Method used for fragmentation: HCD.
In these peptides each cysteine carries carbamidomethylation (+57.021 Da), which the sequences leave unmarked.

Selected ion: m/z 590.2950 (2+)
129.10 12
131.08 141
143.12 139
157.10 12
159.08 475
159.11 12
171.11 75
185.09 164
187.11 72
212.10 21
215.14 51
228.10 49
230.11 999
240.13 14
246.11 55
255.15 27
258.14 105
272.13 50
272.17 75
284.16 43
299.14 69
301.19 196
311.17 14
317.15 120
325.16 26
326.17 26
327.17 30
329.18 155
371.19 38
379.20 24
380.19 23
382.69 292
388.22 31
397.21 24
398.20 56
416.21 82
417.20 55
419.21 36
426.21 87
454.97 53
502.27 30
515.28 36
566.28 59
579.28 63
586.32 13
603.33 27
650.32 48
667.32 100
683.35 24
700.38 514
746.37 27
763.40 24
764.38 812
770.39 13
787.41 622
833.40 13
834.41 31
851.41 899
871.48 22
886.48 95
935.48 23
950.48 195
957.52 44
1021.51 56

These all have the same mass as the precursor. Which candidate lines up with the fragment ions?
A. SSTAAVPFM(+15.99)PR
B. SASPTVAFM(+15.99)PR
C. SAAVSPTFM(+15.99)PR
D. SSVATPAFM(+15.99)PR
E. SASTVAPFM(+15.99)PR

Best fit: C
Tally of matched b and y ions: 3 for A, 6 for B, 14 for C, 3 for D and 6 for E.

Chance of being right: 0.99
Interpreted peaks:
ion	m/z
a2	131.08
internal-AV-CO	143.12
internal-SP-CO	157.10
b2	159.08
internal-VS-CO	159.11
internal-AV	171.11
internal-SP	185.09
internal-VS	187.11
b3-H2O	212.10
b3	230.11
internal-AVS-H2O	240.13
y2-NH3	255.15
internal-AVS	258.14
y2	272.17
internal-VSP	284.16
a4	301.19
b4-H2O	311.17
y5-H2O 2+	325.16
b4	329.18
y6 2+	382.69
a5	388.22
b5-H2O	398.20
b5	416.21
y7-H2O 2+	417.20
y3	419.21
y7 2+	426.21
y4	566.28
y5-CH4SO	603.33
y5	667.32
y6-CH4SO	700.38
y6-H2O	746.37
y6	764.38
y7-CH4SO	787.41
y7-H2O	833.40
y7	851.41
y8-CH4SO	886.48
y8	950.48
y9-CH4SO	957.52
y9	1021.51